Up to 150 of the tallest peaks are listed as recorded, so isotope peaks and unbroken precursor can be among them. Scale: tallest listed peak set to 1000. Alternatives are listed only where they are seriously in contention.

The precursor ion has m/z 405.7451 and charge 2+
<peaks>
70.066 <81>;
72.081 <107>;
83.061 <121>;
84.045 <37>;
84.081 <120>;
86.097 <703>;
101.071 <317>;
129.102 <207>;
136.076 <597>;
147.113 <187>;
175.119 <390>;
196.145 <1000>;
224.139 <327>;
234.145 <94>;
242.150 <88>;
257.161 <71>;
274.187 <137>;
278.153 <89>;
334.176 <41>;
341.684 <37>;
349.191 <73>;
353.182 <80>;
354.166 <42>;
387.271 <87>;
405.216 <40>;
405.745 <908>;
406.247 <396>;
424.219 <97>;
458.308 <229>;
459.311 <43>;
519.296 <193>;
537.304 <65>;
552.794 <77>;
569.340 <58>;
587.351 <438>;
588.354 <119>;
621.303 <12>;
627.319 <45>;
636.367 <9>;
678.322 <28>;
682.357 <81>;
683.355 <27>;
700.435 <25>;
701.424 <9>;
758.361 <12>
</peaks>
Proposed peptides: no reliable match
Precursor neutral mass: 809.476 Da

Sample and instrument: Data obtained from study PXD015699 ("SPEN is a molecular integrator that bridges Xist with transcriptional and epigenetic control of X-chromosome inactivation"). Organism(s): Mus musculus. Sample details: material: nuclear extract; extract: GFP-trap immunoprecipitate. Digestion was done with trypsin. The instrument was Q Exactive HF-X, and the fragmentation method was HCD.